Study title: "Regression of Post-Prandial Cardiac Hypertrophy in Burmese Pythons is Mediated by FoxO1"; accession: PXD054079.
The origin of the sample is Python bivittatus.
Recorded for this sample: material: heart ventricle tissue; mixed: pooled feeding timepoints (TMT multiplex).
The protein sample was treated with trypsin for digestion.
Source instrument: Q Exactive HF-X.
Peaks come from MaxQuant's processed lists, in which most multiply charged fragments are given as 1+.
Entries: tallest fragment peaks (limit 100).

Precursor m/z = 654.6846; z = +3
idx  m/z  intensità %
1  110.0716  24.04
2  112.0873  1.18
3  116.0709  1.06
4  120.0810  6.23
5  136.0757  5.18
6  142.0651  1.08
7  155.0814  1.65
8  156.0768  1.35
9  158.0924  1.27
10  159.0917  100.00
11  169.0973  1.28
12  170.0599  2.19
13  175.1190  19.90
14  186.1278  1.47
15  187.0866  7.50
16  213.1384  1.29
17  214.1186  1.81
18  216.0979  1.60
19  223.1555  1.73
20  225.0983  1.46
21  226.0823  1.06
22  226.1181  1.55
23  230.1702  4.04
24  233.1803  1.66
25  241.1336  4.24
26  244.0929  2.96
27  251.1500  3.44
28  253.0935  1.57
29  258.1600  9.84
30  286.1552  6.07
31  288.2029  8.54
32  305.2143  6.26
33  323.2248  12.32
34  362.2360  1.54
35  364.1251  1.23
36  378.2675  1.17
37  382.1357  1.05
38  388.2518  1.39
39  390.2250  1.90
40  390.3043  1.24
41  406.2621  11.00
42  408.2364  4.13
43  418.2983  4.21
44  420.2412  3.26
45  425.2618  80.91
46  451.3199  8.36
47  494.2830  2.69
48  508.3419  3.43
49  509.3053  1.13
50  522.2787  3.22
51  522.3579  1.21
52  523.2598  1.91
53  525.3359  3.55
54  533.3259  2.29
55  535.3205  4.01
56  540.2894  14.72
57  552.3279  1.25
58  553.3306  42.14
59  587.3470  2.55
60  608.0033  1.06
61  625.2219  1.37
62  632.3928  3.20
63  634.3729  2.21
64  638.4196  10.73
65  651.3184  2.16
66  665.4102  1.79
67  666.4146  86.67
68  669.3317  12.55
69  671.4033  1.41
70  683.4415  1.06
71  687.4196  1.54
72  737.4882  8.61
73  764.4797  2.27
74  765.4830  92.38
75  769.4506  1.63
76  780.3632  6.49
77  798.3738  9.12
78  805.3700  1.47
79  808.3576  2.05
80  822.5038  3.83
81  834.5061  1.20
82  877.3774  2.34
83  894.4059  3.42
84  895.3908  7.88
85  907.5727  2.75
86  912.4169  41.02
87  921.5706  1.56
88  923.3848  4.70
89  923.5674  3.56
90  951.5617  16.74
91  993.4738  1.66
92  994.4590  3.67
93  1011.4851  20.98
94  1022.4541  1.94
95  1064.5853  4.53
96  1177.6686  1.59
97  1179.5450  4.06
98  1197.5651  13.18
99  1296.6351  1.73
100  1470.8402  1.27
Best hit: [TMTpro]-TFLVWVNEEDHLR
Certainty: 0.99
Modifications: a TMTpro tag on the N-terminus
Calculated mass: 1961.0332 Da
Explained intensity: 85%
From protein: Creatine kinase M-type (CKM, A0A9F2QYM1)
Residues: 224-236
Organism: Python bivittatus
Measured neutral mass: 1961.032 Da
Order not shown by the fragments: none
Identified fragments:
imm(H)	110.0716
imm(R-NH3)	112.0873
imm(F)	120.0810
y1-NH3+	158.0924
imm(W)	159.0917
y1+	175.1190
internal VN	214.1186
internal NE-CO	216.0979
internal HL-CO	223.1555
internal DH-CO	225.0983
internal NE-H2O	226.0823
internal NE	244.0929
internal HL	251.1500
internal DH	253.0935
internal VW-CO	258.1600
internal VW	286.1552
y2+	288.2029
whole tag	305.2143
internal EDH-H2O	364.1251
a1+	378.2675
internal EDH	382.1357
b1+	406.2621
y3-NH3+	408.2364
y3+	425.2618
y4-H2O+	522.2787
y4-NH3+	523.2598
a2+	525.3359
b2-H2O+	535.3205
y4+	540.2894
b2+	553.3306
a3+	638.4196
y5-H2O+	651.3184
b3+	666.4146
y5+	669.3317
a4+	737.4882
b4+	765.4830
y6-H2O+	780.3632
y6+	798.3738
y7-H2O+	894.4059
y7-NH3+	895.3908
y7+	912.4169
a5+	923.5674
b5+	951.5617
y8-H2O+	993.4738
y8-NH3+	994.4590
y8+	1011.4851
y9-H2O+	1179.5450
y9+	1197.5651
y10+	1296.6351